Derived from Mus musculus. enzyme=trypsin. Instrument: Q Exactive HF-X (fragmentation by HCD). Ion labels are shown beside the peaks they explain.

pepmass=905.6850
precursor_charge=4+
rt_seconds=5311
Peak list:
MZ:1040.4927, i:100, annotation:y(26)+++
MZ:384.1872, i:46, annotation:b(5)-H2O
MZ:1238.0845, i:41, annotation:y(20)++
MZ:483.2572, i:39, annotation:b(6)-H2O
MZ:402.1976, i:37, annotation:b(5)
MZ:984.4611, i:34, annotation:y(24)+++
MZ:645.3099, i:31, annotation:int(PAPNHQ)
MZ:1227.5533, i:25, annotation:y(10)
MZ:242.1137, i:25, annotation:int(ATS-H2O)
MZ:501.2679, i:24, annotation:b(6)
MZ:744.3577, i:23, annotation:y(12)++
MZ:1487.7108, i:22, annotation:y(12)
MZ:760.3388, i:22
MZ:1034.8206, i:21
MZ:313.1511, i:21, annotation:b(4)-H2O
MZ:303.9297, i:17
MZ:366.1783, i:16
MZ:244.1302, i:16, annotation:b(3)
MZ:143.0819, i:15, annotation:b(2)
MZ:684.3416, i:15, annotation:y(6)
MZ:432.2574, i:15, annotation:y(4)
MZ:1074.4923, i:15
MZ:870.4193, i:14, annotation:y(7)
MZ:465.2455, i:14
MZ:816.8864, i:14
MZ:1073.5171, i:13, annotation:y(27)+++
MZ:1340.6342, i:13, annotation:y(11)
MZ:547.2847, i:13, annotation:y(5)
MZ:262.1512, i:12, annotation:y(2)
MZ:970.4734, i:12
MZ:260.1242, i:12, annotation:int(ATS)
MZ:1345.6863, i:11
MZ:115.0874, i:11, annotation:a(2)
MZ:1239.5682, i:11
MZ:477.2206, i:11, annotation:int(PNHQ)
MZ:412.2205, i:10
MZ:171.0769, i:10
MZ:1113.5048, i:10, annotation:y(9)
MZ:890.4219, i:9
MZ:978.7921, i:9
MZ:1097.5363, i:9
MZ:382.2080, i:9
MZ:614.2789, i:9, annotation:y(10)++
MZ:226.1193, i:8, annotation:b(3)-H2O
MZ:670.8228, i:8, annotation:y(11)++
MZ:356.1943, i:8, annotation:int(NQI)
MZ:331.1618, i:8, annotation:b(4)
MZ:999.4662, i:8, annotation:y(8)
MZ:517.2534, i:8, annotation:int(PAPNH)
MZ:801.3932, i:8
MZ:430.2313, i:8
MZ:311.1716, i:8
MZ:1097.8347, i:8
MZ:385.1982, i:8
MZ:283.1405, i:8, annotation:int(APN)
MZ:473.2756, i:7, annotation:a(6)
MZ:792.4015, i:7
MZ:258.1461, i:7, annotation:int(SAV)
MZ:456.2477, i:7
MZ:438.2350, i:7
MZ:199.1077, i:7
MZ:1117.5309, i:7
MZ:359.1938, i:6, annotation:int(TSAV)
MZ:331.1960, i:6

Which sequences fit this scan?
AATSAVPAPNHQPEVFC(cam)NQIFINNEWHDAVSR
Est. probability: 99%

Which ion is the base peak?
m/z 1040.4927 = y(26)+++; the last 26 residues (PAPNHQPEVFCNQIFINNEWHDAVSR), charge 3+.

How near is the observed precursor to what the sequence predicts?
Referenced to the computed m/z of 905.6838, the error is +1.3 ppm.

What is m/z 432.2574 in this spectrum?
At m/z 432.2574: y(4), corresponding to the last 4 residues (AVSR), charge 1+.